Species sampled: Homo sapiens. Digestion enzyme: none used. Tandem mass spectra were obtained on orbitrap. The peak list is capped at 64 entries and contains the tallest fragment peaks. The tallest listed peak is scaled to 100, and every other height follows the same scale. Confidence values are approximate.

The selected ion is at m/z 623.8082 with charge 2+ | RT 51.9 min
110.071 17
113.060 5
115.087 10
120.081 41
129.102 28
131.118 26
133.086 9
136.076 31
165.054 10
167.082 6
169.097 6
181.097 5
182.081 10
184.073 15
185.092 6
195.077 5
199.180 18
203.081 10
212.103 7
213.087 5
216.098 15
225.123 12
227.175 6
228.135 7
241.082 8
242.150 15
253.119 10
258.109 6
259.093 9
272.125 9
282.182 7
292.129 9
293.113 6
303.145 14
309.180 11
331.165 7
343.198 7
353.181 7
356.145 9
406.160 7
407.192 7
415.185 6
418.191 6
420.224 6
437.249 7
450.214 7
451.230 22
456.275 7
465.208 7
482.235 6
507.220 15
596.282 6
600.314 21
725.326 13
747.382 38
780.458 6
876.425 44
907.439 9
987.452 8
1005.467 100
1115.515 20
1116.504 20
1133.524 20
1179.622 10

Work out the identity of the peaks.
imm. F at 120.081 | imm. Y at 136.076 | y1 at 182.081 | b2-NH3 at 225.123 | int. EE-H2O at 241.082 | b2 at 242.150 | int. QE at 258.109 | int. EE at 259.093 | a3 at 343.198 | b3-H2O at 353.181 | int. EEF at 406.160 | y3-NH3 at 420.224 | y3 at 437.249 | int. EFYR at 596.282 | y4 at 600.314 | y5 at 747.382 | y6 at 876.425 | y7-H2O at 987.452 | y7 at 1005.467 | y8-H2O at 1115.515 | y8-NH3 at 1116.504 | y8 at 1133.524

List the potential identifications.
{"IQEEFYRVY": 0.99}

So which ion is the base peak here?
The identity of the m/z 1005.467 peak is y7: the last 7 residues (EEFYRVY), charge 1+.